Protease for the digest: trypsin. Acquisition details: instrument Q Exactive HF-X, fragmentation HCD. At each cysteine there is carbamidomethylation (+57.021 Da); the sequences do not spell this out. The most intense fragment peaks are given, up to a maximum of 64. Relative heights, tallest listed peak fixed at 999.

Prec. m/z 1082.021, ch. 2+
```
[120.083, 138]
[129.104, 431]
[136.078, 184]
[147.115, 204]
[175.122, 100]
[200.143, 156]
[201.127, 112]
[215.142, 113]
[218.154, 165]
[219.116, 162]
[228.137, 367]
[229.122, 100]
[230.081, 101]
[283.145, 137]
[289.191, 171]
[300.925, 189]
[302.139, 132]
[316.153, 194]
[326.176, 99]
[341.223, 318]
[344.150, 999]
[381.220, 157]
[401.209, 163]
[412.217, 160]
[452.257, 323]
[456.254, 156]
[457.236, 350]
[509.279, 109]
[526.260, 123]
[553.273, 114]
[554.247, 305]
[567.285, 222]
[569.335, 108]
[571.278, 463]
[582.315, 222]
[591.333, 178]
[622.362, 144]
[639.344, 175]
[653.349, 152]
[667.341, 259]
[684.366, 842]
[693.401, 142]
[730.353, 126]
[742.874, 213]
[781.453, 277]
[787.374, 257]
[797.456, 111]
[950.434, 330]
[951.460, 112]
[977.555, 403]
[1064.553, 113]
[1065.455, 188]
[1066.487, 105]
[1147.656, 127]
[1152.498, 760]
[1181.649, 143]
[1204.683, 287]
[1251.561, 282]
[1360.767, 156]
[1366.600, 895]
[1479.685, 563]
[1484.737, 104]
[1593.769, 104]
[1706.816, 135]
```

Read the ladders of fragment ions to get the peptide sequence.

Precursor (2+) at m/z 1082.021: neutral mass 2162.027 Da.

y ladder as read from the C-terminus, with water plus a proton (19.018) as the base:
y1 147.115: +128.097 = K
y2 218.154: +71.039 = A
y3 289.191: +71.037 = A
y4 452.257: +163.066 = Y
y5 567.285: +115.028 = D
y6 730.353: +163.068 = Y
y7 787.374: +57.021 = G
y8 950.434: +163.060 = Y
y10 1152.498: +202.064 = a mass that would fit A + M, or D + S
y11 1251.561: +99.063 = V
y12 1366.600: +115.039 = D
y13 1479.685: +113.085 = L/I
y15 1706.816: +227.131 = a mass that would fit A + R, or L/I + N, or Q + V
The whole peptide (MH+) lies 456.22 above the last y ion, matching a gap that this step does not resolve

b series | from N-terminus | start H+ (1.007):
b 344.150: +343.143 = a gap that this step does not resolve
b 457.236: +113.086 = L/I
b 571.278: +114.042 = N
b 684.366: +113.088 = L/I
b 797.456: +113.090 = L/I

Putting the steps together: <gap 343.143>LNLLDV<gap 202.064>YGYDYAAK. This is not a full sequence. L = Leu or Ile.

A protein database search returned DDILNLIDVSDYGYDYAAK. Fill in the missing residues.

The gap of 343.143 is DDI, calculated 343.138.
The gap of 202.064 is SD, calculated 202.059.
Peptide mass: 2162.006 Da (calculated).

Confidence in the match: 90%
Matched peaks: y1 +K 147.115, y2 +A 218.154, y3 +A 289.191, y4 +Y 452.257, y5 +D 567.285, y6 +Y 730.353, y7 +G 787.374, y8 +Y 950.434, y10 +SD 1152.498, y11 +V 1251.561, y12 +D 1366.600, y13 +I 1479.685, y15 +NL 1706.816, b3 +DDI 344.150, b4 +L 457.236, b5 +N 571.278, b6 +L 684.366, b7 +I 797.456, y1-H2O 129.104, y2-H2O 200.143, y2-NH3 201.127, b5-H2O 553.273, b6-NH3 667.341, a3 316.153, internal-LN 228.137, internal-DI 229.122, internal-DVS 302.139, internal-ILN 341.223, internal-DILN 456.254, imm Y 136.078